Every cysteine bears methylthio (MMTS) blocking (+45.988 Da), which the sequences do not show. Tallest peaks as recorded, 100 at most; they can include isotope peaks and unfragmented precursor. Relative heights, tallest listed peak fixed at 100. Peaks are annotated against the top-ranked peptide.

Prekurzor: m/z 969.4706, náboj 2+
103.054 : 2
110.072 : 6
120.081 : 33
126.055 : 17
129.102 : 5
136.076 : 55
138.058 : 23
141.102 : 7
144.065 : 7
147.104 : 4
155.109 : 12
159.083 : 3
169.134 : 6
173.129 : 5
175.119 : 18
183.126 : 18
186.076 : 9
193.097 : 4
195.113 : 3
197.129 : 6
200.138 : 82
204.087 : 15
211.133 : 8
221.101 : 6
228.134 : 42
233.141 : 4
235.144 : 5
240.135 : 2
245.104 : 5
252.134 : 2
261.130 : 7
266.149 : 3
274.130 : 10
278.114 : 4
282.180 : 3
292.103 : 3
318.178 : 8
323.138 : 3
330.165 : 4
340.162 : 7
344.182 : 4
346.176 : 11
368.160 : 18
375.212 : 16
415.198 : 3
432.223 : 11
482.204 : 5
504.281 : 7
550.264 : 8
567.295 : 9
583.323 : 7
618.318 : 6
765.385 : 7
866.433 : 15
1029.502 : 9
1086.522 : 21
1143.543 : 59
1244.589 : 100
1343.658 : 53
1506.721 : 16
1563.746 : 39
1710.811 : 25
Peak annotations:
| m/z | ion |
|---|---|
| 1244.589 | y11 |
| 200.138 | a2 |
| 1143.543 | y10 |
| 136.076 | immonium Y |
| 1343.658 | y12 |
| 228.134 | b2 |
| 1563.746 | y14 |
| 120.081 | immonium F |
| 1710.811 | y15 |
| 1086.522 | y9 |
| 368.160 | internal FGY |
| 175.119 | y1 |
| 1506.721 | y13 |
| 866.433 | y7 |
| 432.223 | b4 |
| 1029.502 | y8 |
| 765.385 | y6 |
| 504.281 | y4 |
| 618.318 | y5 |
| 278.114 | internal GGY |
| 330.165 | internal ETV |
| 415.198 | b4-NH3 |
Interpretation: NIFGYVTGGYTFNETVR (99%)
Formula: C89H128N22O27 | Monoisotopic mass: 1936.9319 Da | Precursor mass error: -2.7 ppm | Intensity explained: 69% | Bonds covered: 13 of 16 | From protein: Major outer membrane protein (porA, P80672) | Protein positions: 336-352 | Precursor neutral mass: 1936.927 Da | Order not fixed by the main ion series: N1-I2, E14-V16

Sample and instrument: Species: Campylobacter jejuni subsp. jejuni 81116. Sample details: strain: 81116; genome: CP000814; material: cells; extract: periplasmic proteins (osmotic shock, TCA precipitation); medium: BHI with 5% fetal bovine serum; time: 16-18 h; setting: microaerobic, 37 °C. Protease: trypsin. Acquired on Q Exactive.